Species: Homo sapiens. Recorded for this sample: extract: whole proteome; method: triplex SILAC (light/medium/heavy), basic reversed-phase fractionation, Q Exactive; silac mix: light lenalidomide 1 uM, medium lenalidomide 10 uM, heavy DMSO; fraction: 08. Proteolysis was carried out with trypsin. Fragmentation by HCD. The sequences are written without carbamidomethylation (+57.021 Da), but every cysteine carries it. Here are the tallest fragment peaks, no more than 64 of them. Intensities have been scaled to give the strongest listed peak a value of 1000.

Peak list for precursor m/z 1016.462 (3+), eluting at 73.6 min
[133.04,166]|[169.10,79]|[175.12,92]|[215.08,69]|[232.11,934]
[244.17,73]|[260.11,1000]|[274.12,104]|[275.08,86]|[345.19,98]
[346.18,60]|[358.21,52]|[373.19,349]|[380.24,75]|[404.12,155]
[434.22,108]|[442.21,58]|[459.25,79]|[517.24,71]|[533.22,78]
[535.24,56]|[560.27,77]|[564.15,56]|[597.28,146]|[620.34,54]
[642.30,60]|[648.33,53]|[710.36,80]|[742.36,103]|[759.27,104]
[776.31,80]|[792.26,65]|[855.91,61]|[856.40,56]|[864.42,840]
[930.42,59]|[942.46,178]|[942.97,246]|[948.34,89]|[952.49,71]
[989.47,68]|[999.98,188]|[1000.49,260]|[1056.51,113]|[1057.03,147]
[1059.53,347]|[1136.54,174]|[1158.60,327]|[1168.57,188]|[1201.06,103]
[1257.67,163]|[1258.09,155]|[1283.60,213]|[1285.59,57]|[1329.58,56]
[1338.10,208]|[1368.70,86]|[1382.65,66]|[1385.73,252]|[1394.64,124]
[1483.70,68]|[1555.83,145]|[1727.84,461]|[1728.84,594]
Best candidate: CVICNECLDGVPFTVDSENKIYCVR
Est. probability: 0.99
PTMs: only the fixed ones; Calculated mass: 3046.3657 Da; Share of listed intensity explained: 76%; Cleavages seen: 18 of 24; Source protein: LIM domain-containing protein 1 (LIMD1, Q9UGP4); Taxon: Homo sapiens; Neutral mass: 3046.364 Da
Annotated peaks:
[133.04,166] = a1|[169.10,79] = ?|[175.12,92] = y1|[215.08,69] = ?|[232.11,934] = a2
[244.17,73] = ?|[260.11,1000] = b2|[274.12,104] = internal-IC|[275.08,86] = internal-CN|[345.19,98] = a3
[346.18,60] = internal-PFT|[358.21,52] = ?|[373.19,349] = b3|[380.24,75] = ?|[404.12,155] = internal-CNE
[434.22,108] = y3|[442.21,58] = ?|[459.25,79] = ?|[517.24,71] = ?|[533.22,78] = b4
[535.24,56] = ?|[560.27,77] = internal-PFTVD|[564.15,56] = internal-CNEC|[597.28,146] = y4|[620.34,54] = ?
[642.30,60] = y10^2|[648.33,53] = ?|[710.36,80] = y5|[742.36,103] = y12^2|[759.27,104] = b6-17
[776.31,80] = b6|[792.26,65] = ?|[855.91,61] = y14-17^2|[856.40,56] = ?|[864.42,840] = y14^2
[930.42,59] = ?|[942.46,178] = y16^2|[942.97,246] = y16^2+i|[948.34,89] = ?|[952.49,71] = y7
[989.47,68] = ?|[999.98,188] = y17^2|[1000.49,260] = y17^2+i|[1056.51,113] = y18^2|[1057.03,147] = ?
[1059.53,347] = ?|[1136.54,174] = y19^2|[1158.60,327] = ?|[1168.57,188] = y9|[1201.06,103] = y20^2
[1257.67,163] = ?|[1258.09,155] = y21^2|[1283.60,213] = y10|[1285.59,57] = ?|[1329.58,56] = y22-17^2
[1338.10,208] = y22^2|[1368.70,86] = ?|[1382.65,66] = y11|[1385.73,252] = ?|[1394.64,124] = y23^2
[1483.70,68] = y12|[1555.83,145] = ?|[1727.84,461] = y14|[1728.84,594] = y14+i